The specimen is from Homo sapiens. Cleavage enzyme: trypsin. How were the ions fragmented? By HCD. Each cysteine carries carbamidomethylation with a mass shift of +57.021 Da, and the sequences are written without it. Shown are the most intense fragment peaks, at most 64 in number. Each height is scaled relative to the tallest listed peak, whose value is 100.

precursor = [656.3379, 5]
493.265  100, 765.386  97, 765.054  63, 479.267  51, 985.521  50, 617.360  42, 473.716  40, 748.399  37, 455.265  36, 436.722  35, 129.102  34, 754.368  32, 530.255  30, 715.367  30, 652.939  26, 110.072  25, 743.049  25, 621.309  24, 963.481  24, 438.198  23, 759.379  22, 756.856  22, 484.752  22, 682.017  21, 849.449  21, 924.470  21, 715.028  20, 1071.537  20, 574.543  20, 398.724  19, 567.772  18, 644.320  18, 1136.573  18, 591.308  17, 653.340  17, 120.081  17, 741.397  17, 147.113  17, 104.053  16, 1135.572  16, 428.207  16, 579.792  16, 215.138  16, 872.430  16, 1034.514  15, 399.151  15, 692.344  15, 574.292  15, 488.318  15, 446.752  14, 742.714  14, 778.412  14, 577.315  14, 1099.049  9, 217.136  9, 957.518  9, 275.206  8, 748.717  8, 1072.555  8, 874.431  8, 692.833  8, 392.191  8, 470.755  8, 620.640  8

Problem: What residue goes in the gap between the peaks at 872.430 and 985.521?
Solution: Peak-to-peak difference 113.091; matches leucine or isoleucine (L/I), residue mass 113.084.

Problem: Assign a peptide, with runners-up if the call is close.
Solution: VGRKDGQMLPGEDEPLHALVTANTMENVKK - 99%

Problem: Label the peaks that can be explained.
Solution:
mz,ion
147.113,y1
275.206,y2
488.318,y4
617.360,y5
748.399,y6
849.449,y7
963.481,y8
1034.514,y9
1135.572,y10
778.412,y14(2+)
765.054,y21(3+)
741.397,b7
872.430,b8
436.722,b8(2+)
985.521,b9
493.265,b9(2+)
692.344,b13(2+)
756.856,b14(2+)
620.640,b17(3+)
644.320,b18(3+)
682.017,b19(3+)
715.028,b20(3+)
748.717,b21(3+)
428.207,b8-NH3(2+)
484.752,b9-NH3(2+)
129.102,a2
652.939,parent-NH3(5+)
399.151,int(PGED)
104.053,imm M
110.072,imm H
715.367,b20(3+)+i
765.386,y21(3+)+i
1136.573,y10+i

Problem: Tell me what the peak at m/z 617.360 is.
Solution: The ion y5 accounts for m/z 617.360: the last 5 residues (ENVKK), charge 1+.

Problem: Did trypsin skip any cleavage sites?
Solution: The peptide has 3, after R3, K4 and K29.

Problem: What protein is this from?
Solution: Splicing factor 1 (SF1, Q15637), residues 188 to 217.

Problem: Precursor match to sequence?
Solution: theoretical_mz=656.3392; error=-1.9 ppm.